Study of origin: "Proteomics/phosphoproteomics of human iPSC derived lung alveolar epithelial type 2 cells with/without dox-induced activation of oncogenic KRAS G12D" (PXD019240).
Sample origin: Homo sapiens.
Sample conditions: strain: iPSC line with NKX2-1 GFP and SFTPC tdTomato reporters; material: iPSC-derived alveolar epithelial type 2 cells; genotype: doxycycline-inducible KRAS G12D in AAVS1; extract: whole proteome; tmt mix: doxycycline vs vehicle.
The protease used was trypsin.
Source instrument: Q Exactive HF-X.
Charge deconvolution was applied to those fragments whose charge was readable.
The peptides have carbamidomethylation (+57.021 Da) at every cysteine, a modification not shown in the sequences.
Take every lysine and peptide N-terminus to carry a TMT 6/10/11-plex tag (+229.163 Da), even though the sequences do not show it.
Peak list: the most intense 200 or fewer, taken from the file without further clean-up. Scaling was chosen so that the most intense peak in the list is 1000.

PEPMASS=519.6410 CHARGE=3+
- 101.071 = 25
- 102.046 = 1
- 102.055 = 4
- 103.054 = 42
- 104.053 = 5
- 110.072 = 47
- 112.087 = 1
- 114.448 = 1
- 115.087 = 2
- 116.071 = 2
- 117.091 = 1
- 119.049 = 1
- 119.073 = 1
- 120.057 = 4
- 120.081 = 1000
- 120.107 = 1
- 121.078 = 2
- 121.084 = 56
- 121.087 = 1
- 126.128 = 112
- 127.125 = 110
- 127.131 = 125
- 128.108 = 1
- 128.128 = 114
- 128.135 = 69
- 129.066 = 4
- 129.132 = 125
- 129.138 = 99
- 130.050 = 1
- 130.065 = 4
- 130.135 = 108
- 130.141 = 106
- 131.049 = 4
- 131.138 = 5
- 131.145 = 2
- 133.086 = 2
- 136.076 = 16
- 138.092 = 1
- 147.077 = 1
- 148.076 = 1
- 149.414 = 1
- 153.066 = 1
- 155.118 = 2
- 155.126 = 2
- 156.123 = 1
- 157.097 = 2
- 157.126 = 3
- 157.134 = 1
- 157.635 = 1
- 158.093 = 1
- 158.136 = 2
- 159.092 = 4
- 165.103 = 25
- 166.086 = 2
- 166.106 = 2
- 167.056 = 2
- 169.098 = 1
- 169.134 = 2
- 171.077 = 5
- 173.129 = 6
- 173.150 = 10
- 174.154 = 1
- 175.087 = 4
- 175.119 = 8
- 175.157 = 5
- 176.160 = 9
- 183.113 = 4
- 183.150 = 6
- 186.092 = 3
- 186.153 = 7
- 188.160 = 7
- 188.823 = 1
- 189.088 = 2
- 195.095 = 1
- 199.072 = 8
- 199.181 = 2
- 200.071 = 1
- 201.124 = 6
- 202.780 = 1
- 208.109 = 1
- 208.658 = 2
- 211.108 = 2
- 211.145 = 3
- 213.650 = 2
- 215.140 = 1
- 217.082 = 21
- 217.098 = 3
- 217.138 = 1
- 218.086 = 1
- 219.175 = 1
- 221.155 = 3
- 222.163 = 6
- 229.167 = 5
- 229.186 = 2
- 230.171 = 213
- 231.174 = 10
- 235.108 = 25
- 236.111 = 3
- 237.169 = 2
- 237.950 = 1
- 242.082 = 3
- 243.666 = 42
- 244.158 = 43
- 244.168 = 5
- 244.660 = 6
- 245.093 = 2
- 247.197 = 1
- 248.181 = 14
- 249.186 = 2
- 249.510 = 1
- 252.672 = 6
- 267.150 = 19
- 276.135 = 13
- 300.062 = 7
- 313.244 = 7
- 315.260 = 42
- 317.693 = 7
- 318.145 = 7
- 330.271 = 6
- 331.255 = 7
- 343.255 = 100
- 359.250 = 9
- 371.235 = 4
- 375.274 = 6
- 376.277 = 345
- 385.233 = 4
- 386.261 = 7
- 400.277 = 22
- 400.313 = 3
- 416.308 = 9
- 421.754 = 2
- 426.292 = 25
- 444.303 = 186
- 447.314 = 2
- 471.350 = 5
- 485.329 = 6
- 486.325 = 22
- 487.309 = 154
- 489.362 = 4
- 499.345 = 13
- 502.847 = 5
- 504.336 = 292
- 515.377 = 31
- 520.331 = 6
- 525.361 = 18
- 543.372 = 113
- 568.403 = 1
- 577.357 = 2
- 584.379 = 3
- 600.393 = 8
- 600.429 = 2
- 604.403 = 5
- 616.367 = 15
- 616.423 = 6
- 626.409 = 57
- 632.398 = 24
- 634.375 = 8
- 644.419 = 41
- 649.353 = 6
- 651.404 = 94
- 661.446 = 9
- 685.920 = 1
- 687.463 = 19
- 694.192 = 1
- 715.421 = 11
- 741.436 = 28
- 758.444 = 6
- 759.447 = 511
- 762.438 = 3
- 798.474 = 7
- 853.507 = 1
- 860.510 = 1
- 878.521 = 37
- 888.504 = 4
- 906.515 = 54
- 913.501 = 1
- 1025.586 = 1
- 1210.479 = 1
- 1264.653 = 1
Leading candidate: LTVTDFFQK, probability 99%
Precursor error: -0.3 ppm
Matched intensity: 87%
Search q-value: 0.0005
Protein match: Rhophilin-2 (RHPN2, Q8IUC4)
Protein positions: 490-498
Taxon: Homo sapiens
Observed mass: 1555.901 Da
Assigned peaks: imm. Q 101.07 | imm. F 120.08 | imm. F isotope 121.08 | tag reporter 126.13 | tag reporter 127.13 | tag reporter 127.13 | tag reporter 128.13 | tag reporter 128.14 | tag reporter 129.13 | tag reporter 129.14 | tag reporter 130.14 | tag reporter 130.14 | tag reporter 131.14 | tag reporter 131.15 | internal TV-CO 173.13 | internal TV-H2O 183.11 | internal TD-CO 189.09 | internal TD-H2O 199.07 | internal TV 201.12 | internal TD 217.08 | internal TD isotope 218.09 | intact tag 230.17 | intact tag isotope 231.17 | y2-NH3++ 244.16 | y2-NH3++ isotope 244.66 | y2++ 252.67 | internal FQ 276.14 | a1 315.26 | y3-NH3++ 317.69 | b1 343.26 | y1-NH3 359.25 | y1 376.28 | a2 416.31 | b2-H2O 426.29 | b2 444.30 | y2-H2O 486.33 | y2-NH3 487.31 | y2 504.34 | a3 515.38 | b3-H2O 525.36 | b3 543.37 | a4 616.42 | b4-H2O 626.41 | y3-NH3 634.38 | b4 644.42 | y3 651.40 | b5-H2O 741.44 | b5 759.45 | y4 798.47 | a6 878.52 | b6-H2O 888.50 | b6 906.52 | y5 913.50